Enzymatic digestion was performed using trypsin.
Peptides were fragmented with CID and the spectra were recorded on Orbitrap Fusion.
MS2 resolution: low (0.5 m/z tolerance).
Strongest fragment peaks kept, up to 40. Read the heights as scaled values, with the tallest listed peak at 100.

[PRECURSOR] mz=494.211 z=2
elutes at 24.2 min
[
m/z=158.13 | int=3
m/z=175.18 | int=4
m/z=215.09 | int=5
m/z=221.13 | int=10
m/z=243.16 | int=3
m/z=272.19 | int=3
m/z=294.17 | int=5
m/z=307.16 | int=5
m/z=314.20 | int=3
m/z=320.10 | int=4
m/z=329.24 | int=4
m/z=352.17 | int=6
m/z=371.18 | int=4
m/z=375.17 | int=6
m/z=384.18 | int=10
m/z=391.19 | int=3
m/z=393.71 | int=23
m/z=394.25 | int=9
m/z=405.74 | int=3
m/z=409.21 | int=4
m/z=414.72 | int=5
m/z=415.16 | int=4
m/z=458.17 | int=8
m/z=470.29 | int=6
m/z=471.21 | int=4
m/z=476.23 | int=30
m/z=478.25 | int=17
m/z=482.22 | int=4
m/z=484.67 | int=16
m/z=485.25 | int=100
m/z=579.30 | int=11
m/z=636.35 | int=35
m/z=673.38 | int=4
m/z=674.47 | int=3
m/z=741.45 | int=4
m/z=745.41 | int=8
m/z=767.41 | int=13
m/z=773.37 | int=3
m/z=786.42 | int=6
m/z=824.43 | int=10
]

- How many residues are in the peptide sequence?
  The peptide has 9 residues.

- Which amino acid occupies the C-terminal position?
  Arginine [R].

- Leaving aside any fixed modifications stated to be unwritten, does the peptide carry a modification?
  No.

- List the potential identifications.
  YGMGTSTDR [99%]

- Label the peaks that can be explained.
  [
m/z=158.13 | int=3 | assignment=y1-NH3
m/z=175.18 | int=4 | assignment=y1
m/z=215.09 | int=5 | assignment=none
m/z=221.13 | int=10 | assignment=b2
m/z=243.16 | int=3 | assignment=none
m/z=272.19 | int=3 | assignment=y2-H2O
m/z=294.17 | int=5 | assignment=none
m/z=307.16 | int=5 | assignment=none
m/z=314.20 | int=3 | assignment=none
m/z=320.10 | int=4 | assignment=none
m/z=329.24 | int=4 | assignment=none
m/z=352.17 | int=6 | assignment=b3
m/z=371.18 | int=4 | assignment=none
m/z=375.17 | int=6 | assignment=none
m/z=384.18 | int=10 | assignment=y7++
m/z=391.19 | int=3 | assignment=none
m/z=393.71 | int=23 | assignment=none
m/z=394.25 | int=9 | assignment=none
m/z=405.74 | int=3 | assignment=none
m/z=409.21 | int=4 | assignment=b4
m/z=414.72 | int=5 | assignment=none
m/z=415.16 | int=4 | assignment=none
m/z=458.17 | int=8 | assignment=none
m/z=470.29 | int=6 | assignment=none
m/z=471.21 | int=4 | assignment=none
m/z=476.23 | int=30 | assignment=none
m/z=478.25 | int=17 | assignment=y4
m/z=482.22 | int=4 | assignment=a5
m/z=484.67 | int=16 | assignment=none
m/z=485.25 | int=100 | assignment=precursor-H2O++
m/z=579.30 | int=11 | assignment=y5
m/z=636.35 | int=35 | assignment=y6
m/z=673.38 | int=4 | assignment=none
m/z=674.47 | int=3 | assignment=none
m/z=741.45 | int=4 | assignment=none
m/z=745.41 | int=8 | assignment=none
m/z=767.41 | int=13 | assignment=y7
m/z=773.37 | int=3 | assignment=none
m/z=786.42 | int=6 | assignment=none
m/z=824.43 | int=10 | assignment=y8
]

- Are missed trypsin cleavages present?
  Count: 0.

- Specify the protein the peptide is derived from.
  pyruvate dehydrogenase (acetyl-transferring) (AB1Y20_009857, A0AB34K396), residues 268 to 276.